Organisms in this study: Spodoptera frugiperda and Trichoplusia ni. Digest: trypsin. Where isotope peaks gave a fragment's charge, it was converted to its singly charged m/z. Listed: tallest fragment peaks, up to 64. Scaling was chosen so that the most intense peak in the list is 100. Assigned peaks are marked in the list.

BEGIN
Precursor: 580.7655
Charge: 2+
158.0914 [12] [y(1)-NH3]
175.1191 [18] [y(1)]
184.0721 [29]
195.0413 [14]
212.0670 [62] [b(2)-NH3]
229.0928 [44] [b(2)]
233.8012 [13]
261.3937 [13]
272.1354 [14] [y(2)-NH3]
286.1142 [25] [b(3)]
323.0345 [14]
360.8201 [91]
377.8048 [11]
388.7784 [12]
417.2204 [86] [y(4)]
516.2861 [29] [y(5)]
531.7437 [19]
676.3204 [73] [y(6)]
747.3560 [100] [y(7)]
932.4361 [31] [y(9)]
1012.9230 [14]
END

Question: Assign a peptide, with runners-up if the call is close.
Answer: NNGQAC(cam)VGANR, almost certain

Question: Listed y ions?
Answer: y1, y4, y5, y6, y7 and y9.

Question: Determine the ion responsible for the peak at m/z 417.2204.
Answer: The peak at m/z 417.2204 comes from y(4), that is, the last 4 residues (GANR), charge 1+.

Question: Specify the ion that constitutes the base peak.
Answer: The ion y(7) accounts for m/z 747.3560: the last 7 residues (ACVGANR), charge 1+.

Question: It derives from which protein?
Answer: Succinate-semialdehyde dehydrogenase, mitochondrial (LOC118266616, A0A9R0EHZ7, Spodoptera frugiperda), residues 303 to 313; the same sequence is also encoded elsewhere (other genes: 2).